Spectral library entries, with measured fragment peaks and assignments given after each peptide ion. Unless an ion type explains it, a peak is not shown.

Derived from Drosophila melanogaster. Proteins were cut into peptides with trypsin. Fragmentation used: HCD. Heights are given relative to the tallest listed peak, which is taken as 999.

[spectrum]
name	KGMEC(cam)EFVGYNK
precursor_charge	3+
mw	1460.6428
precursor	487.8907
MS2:
102.056:170 <E immonium>; 104.054:30 <M immonium>; 120.081:999 <F immonium>; 129.103:450 <y1-H2O>; 130.087:136 <y1-NH3>;
133.043:93 <C(cam) immonium>; 136.076:259 <Y immonium>; 147.113:301 <y1>; 244.130:103 <y2-NH3>; 261.157:242 <y2>;
282.146:36 <y5-NH3^2>; 317.166:43 <b3>; 335.136:37 <int(GYN)>; 424.221:55 <y3>; 428.196:36 <b4-H2O>;
446.207:136 <b4>; 463.234:79 <y4-H2O>; 481.242:688 <y4>; 580.311:313 <y5>; 606.239:154 <b5>;
707.289:45 <a6>; 717.269:40 <b6-H2O>; 727.382:92 <y6>; 735.283:387 <b6>; 854.360:29 <a7>;
864.343:42 <b7-H2O>; 882.351:238 <b7>
ID confidence: 0.99

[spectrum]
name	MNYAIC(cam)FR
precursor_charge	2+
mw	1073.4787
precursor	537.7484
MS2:
104.054:999 <M immonium>; 120.081:690 <F immonium>; 136.077:902 <Y immonium>; 158.093:107 <y1-NH3>; 175.120:594 <y1>;
229.066:244 <b2-NH3>; 246.091:554 <b2>; 409.154:154 <b3>; 465.196:104 <y3-NH3>; 482.219:319 <y3>;
595.305:788 <y4>; 666.341:754 <y5>; 829.406:912 <y6>; 943.449:404 <y7>
ID confidence: 0.99

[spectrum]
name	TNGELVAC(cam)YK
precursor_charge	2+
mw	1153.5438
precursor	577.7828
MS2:
102.056:148 <E immonium>; 129.103:999 <y1-H2O>; 130.087:389 <y1-NH3>; 133.043:102 <C(cam) immonium>; 136.077:439 <Y immonium>;
147.113:726 <y1>; 199.072:168 <b2-NH3>; 216.099:439 <b2>; 273.122:262 <b3>; 301.115:131 <int(NGE)>;
310.178:256 <y2>; 385.138:289 <b4-NH3>; 470.209:304 <y3>; 541.245:648 <y4>; 640.316:485 <y5>;
753.400:520 <y6>; 939.462:553 <y8>
ID confidence: 0.99

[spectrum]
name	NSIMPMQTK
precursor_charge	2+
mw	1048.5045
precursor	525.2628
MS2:
101.072:301 <Q immonium>; 101.108:41 <K immonium>; 104.054:85 <M immonium>; 129.103:999 <y1-H2O>; 130.087:310 <y1-NH3>;
147.113:550 <y1>; 174.088:153 <a2>; 184.072:45 <b2-H2O>; 202.083:170 <b2>; 297.157:383 <b3-H2O>;
315.167:258 <b3>; 357.160:122 <int(PMQ)>; 358.210:89 <y3-H2O>; 359.194:56 <y3-NH3>; 376.219:67 <y3>;
488.201:43 <int(MPMQ)>; 507.264:78 <y4>; 604.315:629 <y5>; 717.341:49 <y6-H2O>; 735.356:331 <y6>;
848.438:122 <y7>
ID confidence: 0.99

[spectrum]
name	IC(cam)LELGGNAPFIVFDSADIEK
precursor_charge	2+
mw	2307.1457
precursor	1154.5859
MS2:
120.081:414 <F immonium>; 129.103:228 <y1-H2O>; 130.087:182 <y1-NH3>; 147.114:153 <y1>; 246.127:215 <a2>;
274.123:999 <b2>; 342.180:228 <int(LGGN)>; 356.219:173 <int(LEL)>; 358.211:415 <int(PFI)>; 387.205:461 <b3>;
403.166:471 <int(C(cam)LE)>; 488.252:188 <a4>; 516.251:776 <b4>; 662.339:360 <y6>; 686.360:149 <b6>;
777.361:155 <y7>; 911.433:135 <b9-NH3>; 924.432:653 <y8>; 928.459:305 <b9>; 1023.501:471 <y9>;
1136.585:160 <y10>; 1380.708:939 <y12>; 1451.740:220 <y13>; 1565.810:246 <y14>; 1679.823:358 <y16>
ID confidence: 0.98

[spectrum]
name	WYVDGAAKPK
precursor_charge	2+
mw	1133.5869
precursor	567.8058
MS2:
129.103:711 <y1-H2O>; 130.087:71 <y1-NH3>; 136.076:303 <Y immonium>; 147.114:134 <y1>; 159.092:591 <W immonium>;
226.156:49 <y2-H2O>; 244.094:104 <int(DGA)>; 244.167:253 <y2>; 315.131:220 <int(DGAA)>; 322.156:999 <a2>;
343.163:55 <int(VDGA)>; 350.152:358 <b2>; 372.262:87 <y3>; 443.301:74 <y4>; 449.222:29 <b3>;
559.290:72 <p-NH3^2>; 571.359:304 <y6>; 686.387:425 <y7>; 767.445:50 <y8-H2O>; 785.455:829 <y8>;
948.521:297 <y9>
ID confidence: 0.99